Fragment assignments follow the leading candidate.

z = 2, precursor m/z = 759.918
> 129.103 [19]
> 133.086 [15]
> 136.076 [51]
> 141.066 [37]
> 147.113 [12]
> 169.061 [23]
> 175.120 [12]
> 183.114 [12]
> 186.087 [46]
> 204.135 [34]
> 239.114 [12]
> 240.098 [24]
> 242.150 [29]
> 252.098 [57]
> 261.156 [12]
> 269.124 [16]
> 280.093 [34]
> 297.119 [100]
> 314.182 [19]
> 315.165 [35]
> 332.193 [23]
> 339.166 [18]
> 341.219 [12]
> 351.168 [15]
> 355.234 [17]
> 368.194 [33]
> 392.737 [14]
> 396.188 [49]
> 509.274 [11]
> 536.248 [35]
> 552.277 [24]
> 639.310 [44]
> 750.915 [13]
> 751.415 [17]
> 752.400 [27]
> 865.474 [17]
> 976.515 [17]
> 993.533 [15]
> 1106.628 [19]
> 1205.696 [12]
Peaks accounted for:
y1 +K 147.11
y2 +G 204.14
y3 +Q 332.19
y5 +GY 552.28
y6 +S 639.31
y7 +L 752.40
y8 +L 865.47
y9 +Q 993.53
y10 +I 1106.63
y11 +V 1205.70
b1 +(cam)-Q 186.09
y1-H2O 129.10
y3-H2O 314.18
y3-NH3 315.17
y9-NH3 976.52
b2-NH3 297.12
b3-NH3 396.19
b4-NH3 509.27
precursor-H2O++ 750.92
int(IQ) 242.15
int(QVI) 341.22
int(IQL) 355.23
imm Y 136.08
precursor-H2O++ isotope 751.42
Best hit: (cam)-QQVIQLLSGYQGK
Posterior probability: 65%
Competing matches: something else (35%)
Measured neutral mass: 1517.821 Da

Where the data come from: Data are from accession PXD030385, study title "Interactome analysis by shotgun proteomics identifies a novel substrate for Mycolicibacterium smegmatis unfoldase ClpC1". The sample was sourced from Mycolicibacterium smegmatis MC2 155. The enzyme used for digestion was trypsin. Tandem mass spectra were obtained on Q Exactive.